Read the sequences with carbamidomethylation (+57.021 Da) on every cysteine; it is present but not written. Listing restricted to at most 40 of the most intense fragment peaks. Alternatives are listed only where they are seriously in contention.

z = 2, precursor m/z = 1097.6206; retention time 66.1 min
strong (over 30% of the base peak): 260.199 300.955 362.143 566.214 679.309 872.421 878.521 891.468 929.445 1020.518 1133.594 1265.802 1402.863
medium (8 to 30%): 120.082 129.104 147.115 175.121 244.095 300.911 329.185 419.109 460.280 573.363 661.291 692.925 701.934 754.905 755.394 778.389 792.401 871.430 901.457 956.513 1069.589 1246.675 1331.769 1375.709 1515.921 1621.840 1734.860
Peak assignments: 147.115 (y1) | 260.199 (y2) | 460.280 (y4) | 573.363 (y5) | 1265.802 (y12) | 1402.863 (y13) | 701.934 (y13^2) | 1515.921 (y14) | 566.214 (b5) | 679.309 (b6) | 792.401 (b7) | 929.445 (b8) | 754.905 (b14^2) | 1621.840 (b15) | 129.104 (y1-18) | 692.925 (y13-18^2) | 661.291 (b6-18)
Hits:
* SGEEYIIHPIQVAAILAELK, 90%
Theoretical neutral mass: 2193.2045 Da
Precursor mass error: +10.1 ppm
Backbone bonds with an ion: 9 of 19
Protein: GTP diphosphokinase (RAK27_05020, A0AAW9JR63)
Residues: 46-65
Neutral mass: 2193.227 Da
Order not shown by the fragments: S1-Y5, P9-A14, A17-E18
Probably mixed in: VDM(+15.99)VDDEELLELVEM(+15.99)EVR, 2+, precursor 1098.02. Ions: 175.121 (y1) | 362.143 (b3) | 778.389 (y6) | 891.468 (y7) | 1020.518 (y8) | 1133.594 (y9) | 1246.675 (y10)

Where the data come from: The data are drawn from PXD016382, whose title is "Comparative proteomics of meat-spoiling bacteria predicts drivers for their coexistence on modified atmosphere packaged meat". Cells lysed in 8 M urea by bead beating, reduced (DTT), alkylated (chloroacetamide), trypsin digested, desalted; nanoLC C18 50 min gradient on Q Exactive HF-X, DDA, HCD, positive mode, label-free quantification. Sample details: material: bacterial cells; medium: meat simulation medium; time: exponential growth phase. Digestion of the proteins employed trypsin. Acquired on Q Exactive HF-X with HCD.